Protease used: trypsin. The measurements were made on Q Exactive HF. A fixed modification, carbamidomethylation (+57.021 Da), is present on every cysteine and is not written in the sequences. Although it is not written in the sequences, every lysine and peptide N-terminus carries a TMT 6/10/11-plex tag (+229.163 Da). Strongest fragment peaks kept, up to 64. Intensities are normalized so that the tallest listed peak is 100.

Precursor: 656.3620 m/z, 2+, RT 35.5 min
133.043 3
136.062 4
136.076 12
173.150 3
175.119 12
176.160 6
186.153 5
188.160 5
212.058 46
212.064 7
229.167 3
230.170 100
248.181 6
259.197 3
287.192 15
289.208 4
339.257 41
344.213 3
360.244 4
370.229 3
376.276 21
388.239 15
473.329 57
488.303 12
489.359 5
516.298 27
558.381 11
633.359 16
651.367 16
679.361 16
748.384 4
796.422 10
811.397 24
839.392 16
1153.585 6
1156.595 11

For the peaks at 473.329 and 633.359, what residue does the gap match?
The spacing of 160.030 matches cysteine (C) with carbamidomethylation, whose residue mass is 160.031.

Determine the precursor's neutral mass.
The expression (m/z − 1.00728) × 2 evaluates to 1310.709 Da.

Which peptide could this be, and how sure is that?
GTQYCPK
Estimated confidence: high

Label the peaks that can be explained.
376.28 = y1; 473.33 = y2; 633.36 = y3; 796.42 = y4; 287.19 = b1; 388.24 = b2; 516.30 = b3; 679.36 = b4; 839.39 = b5; 370.23 = b2-H2O; 259.20 = a1; 360.24 = a2; 488.30 = a3; 651.37 = a4; 811.40 = a5; 133.04 = immonium C(cam); 136.08 = immonium Y; 230.17 = tag ion